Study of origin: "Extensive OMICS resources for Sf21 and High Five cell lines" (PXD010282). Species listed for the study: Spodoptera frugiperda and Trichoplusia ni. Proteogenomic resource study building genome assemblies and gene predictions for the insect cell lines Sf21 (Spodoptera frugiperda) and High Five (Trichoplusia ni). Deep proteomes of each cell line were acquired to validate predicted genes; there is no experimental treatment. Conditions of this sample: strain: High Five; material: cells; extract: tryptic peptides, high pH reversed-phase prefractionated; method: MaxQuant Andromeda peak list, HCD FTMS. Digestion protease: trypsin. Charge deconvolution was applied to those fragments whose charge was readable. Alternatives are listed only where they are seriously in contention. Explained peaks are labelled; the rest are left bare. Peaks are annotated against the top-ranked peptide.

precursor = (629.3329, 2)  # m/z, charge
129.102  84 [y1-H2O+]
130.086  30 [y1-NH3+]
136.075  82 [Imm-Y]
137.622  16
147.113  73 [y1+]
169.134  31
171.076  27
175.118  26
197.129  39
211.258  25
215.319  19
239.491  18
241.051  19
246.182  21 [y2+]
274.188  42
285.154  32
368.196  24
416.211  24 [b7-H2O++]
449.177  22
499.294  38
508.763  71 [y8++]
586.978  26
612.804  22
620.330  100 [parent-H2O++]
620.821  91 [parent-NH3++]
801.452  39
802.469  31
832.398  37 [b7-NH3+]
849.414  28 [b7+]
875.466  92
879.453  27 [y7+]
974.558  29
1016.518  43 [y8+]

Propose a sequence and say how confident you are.
#1 QLHNLQDYVK (prob. 99%)

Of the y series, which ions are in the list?
y1, y2, y7 and y8.

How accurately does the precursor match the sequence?
Error in ppm: -0.1 (calculated m/z 629.3329).

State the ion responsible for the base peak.
Peak m/z 620.330 -> parent-H2O++: the whole peptide after loss of water.